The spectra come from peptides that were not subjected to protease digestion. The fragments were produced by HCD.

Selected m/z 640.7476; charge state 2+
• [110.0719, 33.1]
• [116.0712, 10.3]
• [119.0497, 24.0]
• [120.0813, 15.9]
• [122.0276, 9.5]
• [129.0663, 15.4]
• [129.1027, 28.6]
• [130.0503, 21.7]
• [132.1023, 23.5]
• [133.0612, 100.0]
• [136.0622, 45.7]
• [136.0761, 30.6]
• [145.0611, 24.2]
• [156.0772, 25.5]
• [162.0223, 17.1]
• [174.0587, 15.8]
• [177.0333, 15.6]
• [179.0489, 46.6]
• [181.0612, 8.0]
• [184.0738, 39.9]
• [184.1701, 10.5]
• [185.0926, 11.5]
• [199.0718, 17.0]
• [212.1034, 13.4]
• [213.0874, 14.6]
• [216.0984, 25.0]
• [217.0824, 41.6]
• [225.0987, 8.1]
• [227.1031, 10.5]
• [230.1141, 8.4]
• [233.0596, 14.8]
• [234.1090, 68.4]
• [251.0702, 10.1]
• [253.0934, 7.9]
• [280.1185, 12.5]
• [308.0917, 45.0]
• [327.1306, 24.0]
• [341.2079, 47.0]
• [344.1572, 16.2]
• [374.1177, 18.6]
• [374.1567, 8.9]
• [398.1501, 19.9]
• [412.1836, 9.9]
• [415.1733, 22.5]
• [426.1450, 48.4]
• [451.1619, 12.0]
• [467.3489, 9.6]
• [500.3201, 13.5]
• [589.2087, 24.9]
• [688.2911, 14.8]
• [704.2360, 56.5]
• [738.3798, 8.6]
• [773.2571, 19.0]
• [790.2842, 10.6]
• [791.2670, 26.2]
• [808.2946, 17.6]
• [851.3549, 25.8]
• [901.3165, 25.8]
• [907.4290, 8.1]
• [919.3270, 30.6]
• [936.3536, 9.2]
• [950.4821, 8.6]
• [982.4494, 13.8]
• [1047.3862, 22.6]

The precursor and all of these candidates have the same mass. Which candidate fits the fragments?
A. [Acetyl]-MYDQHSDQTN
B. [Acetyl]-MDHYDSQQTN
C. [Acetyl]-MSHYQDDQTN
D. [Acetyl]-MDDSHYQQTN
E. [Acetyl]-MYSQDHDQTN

It is B, [Acetyl]-MDHYDSQQTN. Ion matches (b and y): 6 for A, 9 for B, 6 for C, 6 for D and 5 for E.

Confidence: 0.99
Identified fragments: 110.0719 is imm H, 133.0612 is y1, 136.0761 is imm Y, 174.0587 is b1, 212.1034 is int(QT-H2O), 216.0984 is y2-H2O, 217.0824 is y2-NH3, 225.0987 is int(DH-CO), 230.1141 is int(QT), 234.1090 is y2, 253.0934 is int(DH), 344.1572 is y3-H2O, 398.1501 is a3, 426.1450 is b3, 451.1619 is b7-H2O^2+, 589.2087 is b4, 704.2360 is b5, 773.2571 is b6-H2O, 791.2670 is b6, 901.3165 is b7-H2O, 919.3270 is b7, 1047.3862 is b8